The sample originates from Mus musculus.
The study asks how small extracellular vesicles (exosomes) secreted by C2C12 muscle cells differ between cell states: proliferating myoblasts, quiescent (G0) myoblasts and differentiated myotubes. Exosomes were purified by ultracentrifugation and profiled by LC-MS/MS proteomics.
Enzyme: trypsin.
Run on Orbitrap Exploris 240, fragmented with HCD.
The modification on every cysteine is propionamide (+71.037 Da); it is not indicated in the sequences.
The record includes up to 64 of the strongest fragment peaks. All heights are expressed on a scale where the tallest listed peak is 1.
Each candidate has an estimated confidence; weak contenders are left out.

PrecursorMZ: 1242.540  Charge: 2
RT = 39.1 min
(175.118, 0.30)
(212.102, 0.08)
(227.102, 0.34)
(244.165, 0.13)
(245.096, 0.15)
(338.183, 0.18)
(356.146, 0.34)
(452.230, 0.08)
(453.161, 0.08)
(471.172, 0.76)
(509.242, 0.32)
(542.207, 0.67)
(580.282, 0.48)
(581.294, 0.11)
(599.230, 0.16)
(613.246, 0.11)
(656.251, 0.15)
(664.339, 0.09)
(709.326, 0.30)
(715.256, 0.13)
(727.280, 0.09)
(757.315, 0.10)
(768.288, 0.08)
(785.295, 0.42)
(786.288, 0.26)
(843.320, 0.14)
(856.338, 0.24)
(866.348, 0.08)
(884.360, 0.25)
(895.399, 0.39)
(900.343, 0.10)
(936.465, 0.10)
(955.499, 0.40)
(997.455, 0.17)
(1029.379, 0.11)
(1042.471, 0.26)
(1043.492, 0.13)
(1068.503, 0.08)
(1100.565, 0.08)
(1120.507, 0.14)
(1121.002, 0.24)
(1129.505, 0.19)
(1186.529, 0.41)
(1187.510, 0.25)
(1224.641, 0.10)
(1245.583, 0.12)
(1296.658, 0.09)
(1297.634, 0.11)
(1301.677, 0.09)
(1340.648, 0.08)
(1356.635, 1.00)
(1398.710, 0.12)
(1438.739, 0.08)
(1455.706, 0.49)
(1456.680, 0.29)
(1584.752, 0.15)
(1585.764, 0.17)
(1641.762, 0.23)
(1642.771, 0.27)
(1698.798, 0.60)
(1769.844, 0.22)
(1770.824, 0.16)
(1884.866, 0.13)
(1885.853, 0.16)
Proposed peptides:
1) [Acetyl]-MAPEEDAGGEVLGGSFWEAGNYR (98%)
Species: Mus musculus
Precursor neutral mass: 2483.065 Da
Assigned peaks:
(175.118, 0.30) y1
(212.102, 0.08) ?
(227.102, 0.34) int. PE
(244.165, 0.13) ?
(245.096, 0.15) b2
(338.183, 0.18) y2
(356.146, 0.34) int. PEE
(452.230, 0.08) y3
(453.161, 0.08) ?
(471.172, 0.76) int. PEED
(509.242, 0.32) y4
(542.207, 0.67) int. PEEDA
(580.282, 0.48) y5
(581.294, 0.11) ?
(599.230, 0.16) int. PEEDAG
(613.246, 0.11) ?
(656.251, 0.15) ?
(664.339, 0.09) ?
(709.326, 0.30) y6
(715.256, 0.13) b6
(727.280, 0.09) ?
(757.315, 0.10) ?
(768.288, 0.08) b7-H2O
(785.295, 0.42) ?
(786.288, 0.26) b7
(843.320, 0.14) b8
(856.338, 0.24) ?
(866.348, 0.08) ?
(884.360, 0.25) ?
(895.399, 0.39) y7
(900.343, 0.10) b9
(936.465, 0.10) ?
(955.499, 0.40) ?
(997.455, 0.17) ?
(1029.379, 0.11) b10
(1042.471, 0.26) y8
(1043.492, 0.13) ?
(1068.503, 0.08) ?
(1100.565, 0.08) ?
(1120.507, 0.14) y21 2+
(1121.002, 0.24) y21 2+ M+1
(1129.505, 0.19) y9
(1186.529, 0.41) y10
(1187.510, 0.25) ?
(1224.641, 0.10) ?
(1245.583, 0.12) ?
(1296.658, 0.09) ?
(1297.634, 0.11) ?
(1301.677, 0.09) ?
(1340.648, 0.08) ?
(1356.635, 1.00) y12
(1398.710, 0.12) ?
(1438.739, 0.08) ?
(1455.706, 0.49) y13
(1456.680, 0.29) ?
(1584.752, 0.15) y14
(1585.764, 0.17) y14 M+1
(1641.762, 0.23) y15
(1642.771, 0.27) y15 M+1
(1698.798, 0.60) y16
(1769.844, 0.22) y17
(1770.824, 0.16) ?
(1884.866, 0.13) y18
(1885.853, 0.16) ?